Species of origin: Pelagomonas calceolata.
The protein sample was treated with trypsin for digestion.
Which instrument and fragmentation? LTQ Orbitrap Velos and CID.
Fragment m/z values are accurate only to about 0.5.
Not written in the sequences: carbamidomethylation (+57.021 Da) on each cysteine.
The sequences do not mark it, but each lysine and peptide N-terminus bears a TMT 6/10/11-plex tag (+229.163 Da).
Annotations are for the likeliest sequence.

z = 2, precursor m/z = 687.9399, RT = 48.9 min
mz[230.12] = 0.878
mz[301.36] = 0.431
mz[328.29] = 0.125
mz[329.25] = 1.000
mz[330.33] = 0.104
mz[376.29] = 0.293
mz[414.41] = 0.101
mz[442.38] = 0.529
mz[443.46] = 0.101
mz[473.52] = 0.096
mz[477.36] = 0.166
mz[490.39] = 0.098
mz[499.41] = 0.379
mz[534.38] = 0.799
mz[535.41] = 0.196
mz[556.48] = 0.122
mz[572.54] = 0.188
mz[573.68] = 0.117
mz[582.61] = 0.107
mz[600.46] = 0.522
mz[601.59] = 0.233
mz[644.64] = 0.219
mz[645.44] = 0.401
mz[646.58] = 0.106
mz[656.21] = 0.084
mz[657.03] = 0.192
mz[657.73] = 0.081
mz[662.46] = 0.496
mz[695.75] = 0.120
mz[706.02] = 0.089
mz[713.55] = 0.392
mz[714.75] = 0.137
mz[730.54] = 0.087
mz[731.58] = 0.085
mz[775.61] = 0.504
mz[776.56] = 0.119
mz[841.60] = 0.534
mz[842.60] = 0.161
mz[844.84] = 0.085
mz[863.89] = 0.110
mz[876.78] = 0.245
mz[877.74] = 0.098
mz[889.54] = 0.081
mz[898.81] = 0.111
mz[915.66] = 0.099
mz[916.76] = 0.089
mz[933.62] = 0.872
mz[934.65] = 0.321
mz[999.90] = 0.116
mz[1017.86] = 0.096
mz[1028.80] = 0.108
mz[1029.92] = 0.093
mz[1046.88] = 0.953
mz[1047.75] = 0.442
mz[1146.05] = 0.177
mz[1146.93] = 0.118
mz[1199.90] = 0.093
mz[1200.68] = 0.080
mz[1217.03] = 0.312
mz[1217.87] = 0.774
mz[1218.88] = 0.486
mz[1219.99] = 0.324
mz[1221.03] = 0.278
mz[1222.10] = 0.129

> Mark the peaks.
| m/z | ion |
|---|---|
| 301.36 | a1 |
| 329.25 | b1 |
| 376.29 | y1 |
| 414.41 | a2 |
| 442.38 | b2 |
| 443.46 | b2 13C |
| 477.36 | y2 |
| 499.41 | b3 |
| 534.38 | y3 |
| 535.41 | y3 13C |
| 600.46 | b4 |
| 601.59 | b4 13C |
| 662.46 | y4 |
| 713.55 | b5 |
| 714.75 | b5 13C |
| 775.61 | y5 |
| 776.56 | y5 13C |
| 841.60 | b6 |
| 842.60 | b6 13C |
| 915.66 | y7-H2O |
| 933.62 | y7 |
| 934.65 | y7 13C |
| 1046.88 | y8 |
| 1047.75 | y8 13C |

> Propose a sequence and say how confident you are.
VLGTLQGTK [0.99]

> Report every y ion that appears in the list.
y1, y2, y3, y4, y5, y7 and y8.

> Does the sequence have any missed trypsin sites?
Count: 0.